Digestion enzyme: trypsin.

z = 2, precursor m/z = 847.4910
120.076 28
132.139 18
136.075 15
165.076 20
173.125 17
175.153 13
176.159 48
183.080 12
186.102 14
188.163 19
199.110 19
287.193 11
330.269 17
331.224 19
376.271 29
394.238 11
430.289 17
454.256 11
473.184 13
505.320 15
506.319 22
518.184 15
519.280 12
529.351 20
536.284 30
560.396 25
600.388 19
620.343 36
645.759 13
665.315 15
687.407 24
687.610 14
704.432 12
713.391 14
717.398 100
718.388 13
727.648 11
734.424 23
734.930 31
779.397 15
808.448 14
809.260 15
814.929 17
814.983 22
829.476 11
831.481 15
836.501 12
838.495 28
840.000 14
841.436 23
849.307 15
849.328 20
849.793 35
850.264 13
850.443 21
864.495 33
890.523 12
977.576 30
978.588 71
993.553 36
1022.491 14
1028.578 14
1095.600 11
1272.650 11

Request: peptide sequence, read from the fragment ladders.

For precursor m/z 847.4910 and charge 2+: neutral mass 1692.967 Da.

y ions, from the C-terminus, starting at water plus a proton (19.018):
y1 376.271: +357.253 = K(+229.16)
y3 620.343: +244.072 = a gap consistent with D + E, or M(+15.99) + P
y4 717.398: +97.055 = P
y6 993.553: +276.155 = a gap consistent with L/I + Y
The last y ion falls 700.42 short of MH+, which corresponds to a stretch that the mass alone does not identify

b series from the N-terminal end, starting value H+ (1.007):
b1 331.224: +330.217 = T with the terminal +229.16
b2 430.289: +99.065 = V
b3 529.351: +99.062 = V
b4 600.388: +71.037 = A
b6 864.495: +264.107 = a gap consistent with T + Y
b7 977.576: +113.081 = L/I

The complement of y 993.553 lies 101.04 from b 600.388: T
The complement of y 993.553 lies 163.07 from b 864.495: Y

Together the steps give [TMT6plex]-TVVATYLP<gap 244.072>K[TMT6plex], with each open stretch written as its mass. Leu and Ile weigh the same, so both are written L.

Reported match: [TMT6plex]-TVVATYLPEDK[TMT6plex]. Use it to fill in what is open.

Gap 244.072 -> ED (244.070)
Peptide mass: 1692.970 Da (calculated).

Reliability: almost certain, 98%
Ions assigned:
136.075: imm(Y)
331.224: b1
376.271: y1
430.289: b2
529.351: b3
600.388: b4
620.343: y3
717.398: y4
836.501: a6
838.495: p-H2O(2+)
864.495: b6
977.576: b7
993.553: y6